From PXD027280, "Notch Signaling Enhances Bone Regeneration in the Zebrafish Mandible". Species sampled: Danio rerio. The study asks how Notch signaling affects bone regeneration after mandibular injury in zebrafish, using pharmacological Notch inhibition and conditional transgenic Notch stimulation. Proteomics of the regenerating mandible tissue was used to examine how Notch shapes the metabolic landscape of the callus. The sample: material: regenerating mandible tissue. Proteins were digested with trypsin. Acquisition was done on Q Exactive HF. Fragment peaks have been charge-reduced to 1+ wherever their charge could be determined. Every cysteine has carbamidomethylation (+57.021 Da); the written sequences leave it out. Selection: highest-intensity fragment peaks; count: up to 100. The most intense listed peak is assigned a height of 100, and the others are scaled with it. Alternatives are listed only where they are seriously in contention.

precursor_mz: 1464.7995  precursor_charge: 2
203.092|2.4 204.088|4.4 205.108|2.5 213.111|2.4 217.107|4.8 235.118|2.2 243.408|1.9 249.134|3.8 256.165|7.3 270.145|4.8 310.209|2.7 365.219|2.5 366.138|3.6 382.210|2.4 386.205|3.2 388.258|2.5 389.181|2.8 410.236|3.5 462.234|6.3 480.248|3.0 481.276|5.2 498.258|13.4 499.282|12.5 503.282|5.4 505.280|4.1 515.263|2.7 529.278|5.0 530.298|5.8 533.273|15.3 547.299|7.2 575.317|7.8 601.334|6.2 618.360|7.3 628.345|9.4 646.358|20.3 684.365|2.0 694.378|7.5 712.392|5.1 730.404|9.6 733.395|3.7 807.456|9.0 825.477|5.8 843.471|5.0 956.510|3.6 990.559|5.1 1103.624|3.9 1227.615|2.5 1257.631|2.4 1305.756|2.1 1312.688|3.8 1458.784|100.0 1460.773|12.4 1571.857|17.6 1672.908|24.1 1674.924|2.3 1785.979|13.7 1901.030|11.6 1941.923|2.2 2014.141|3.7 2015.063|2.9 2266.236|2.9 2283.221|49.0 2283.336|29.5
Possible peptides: {"LAAFSGVPATLDITLPEELFLNIDAAVK": "90%"}
Modifications: none
Monoisotopic mass: 2927.5896 Da
Error: -1.8 ppm
Explained intensity: 61%
Cleavages seen: 13 of 27
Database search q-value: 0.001
Source protein: Apolipoprotein B-100 (apobb.2, A0A8M1RMK1)
Protein's organism: Danio rerio
Neutral mass: 2927.584 Da
Stretches of unproven order: L1-A3, F4-V7, P8-T10, P16-E18, F20-L21, N22-I23, A25-K28
Peaks accounted for:
mz,ion
388.258,y4
503.282,y5
730.404,y7
990.559,y9
1103.624,y10
1458.784,y13
1571.857,y14
1672.908,y15
1785.979,y16
1901.030,y17
2014.141,y18
2283.221,y21
256.165,b3
646.358,b7
712.392,y7-H2O
825.477,y8-H2O
2266.236,y21-NH3
529.278,b6-H2O
628.345,b7-H2O
618.360,a7
270.145,internal-PAT
498.258,internal-PATLD